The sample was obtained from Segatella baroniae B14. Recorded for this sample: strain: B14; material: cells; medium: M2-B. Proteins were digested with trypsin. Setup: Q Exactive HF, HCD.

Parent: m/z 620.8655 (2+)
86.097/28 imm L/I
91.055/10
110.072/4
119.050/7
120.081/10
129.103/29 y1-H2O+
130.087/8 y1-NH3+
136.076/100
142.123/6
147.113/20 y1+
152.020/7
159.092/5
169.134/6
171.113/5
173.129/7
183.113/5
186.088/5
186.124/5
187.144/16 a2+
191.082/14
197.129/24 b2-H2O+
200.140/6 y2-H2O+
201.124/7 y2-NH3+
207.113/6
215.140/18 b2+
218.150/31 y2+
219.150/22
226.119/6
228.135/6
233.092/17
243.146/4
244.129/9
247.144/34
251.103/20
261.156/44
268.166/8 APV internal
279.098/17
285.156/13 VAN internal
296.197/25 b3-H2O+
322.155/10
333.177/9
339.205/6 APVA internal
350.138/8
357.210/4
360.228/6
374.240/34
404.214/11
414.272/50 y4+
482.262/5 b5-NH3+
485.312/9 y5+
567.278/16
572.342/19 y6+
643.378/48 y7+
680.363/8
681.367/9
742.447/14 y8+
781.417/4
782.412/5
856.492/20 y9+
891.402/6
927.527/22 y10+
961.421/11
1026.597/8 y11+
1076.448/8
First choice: LTVANVASAPVAK
P(correct): 99%
Theoretical neutral mass: 1239.7187 Da; Bonds covered: 10 of 12; Taxon: Segatella baroniae